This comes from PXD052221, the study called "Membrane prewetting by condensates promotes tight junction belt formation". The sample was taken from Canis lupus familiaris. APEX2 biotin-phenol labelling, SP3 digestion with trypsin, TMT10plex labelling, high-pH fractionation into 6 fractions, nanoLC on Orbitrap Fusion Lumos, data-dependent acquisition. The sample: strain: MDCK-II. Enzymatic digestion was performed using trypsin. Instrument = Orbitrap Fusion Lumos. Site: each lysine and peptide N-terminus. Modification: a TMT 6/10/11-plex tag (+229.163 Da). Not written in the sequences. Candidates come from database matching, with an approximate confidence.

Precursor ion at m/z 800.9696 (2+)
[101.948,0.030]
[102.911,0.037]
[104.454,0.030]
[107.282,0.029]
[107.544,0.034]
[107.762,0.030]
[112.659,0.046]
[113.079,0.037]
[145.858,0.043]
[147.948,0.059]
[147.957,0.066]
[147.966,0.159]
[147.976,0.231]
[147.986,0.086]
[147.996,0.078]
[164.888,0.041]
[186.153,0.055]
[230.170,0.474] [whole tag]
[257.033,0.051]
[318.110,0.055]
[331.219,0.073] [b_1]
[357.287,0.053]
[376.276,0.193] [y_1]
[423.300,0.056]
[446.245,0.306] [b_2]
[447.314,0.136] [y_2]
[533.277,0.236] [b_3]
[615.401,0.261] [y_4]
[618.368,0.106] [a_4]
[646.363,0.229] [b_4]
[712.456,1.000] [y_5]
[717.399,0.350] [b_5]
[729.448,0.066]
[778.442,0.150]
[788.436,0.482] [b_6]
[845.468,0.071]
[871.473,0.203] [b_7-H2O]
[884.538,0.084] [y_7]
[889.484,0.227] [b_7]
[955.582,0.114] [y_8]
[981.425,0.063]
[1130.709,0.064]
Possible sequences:
* TDSLAATPPAAK - confident, 99%
Theoretical neutral mass: 1599.9238 Da; Error: +0.5 ppm; Share of listed intensity explained: 72%; Bonds covered: 10 of 11; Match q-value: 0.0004; Order taken from the database: P9-A10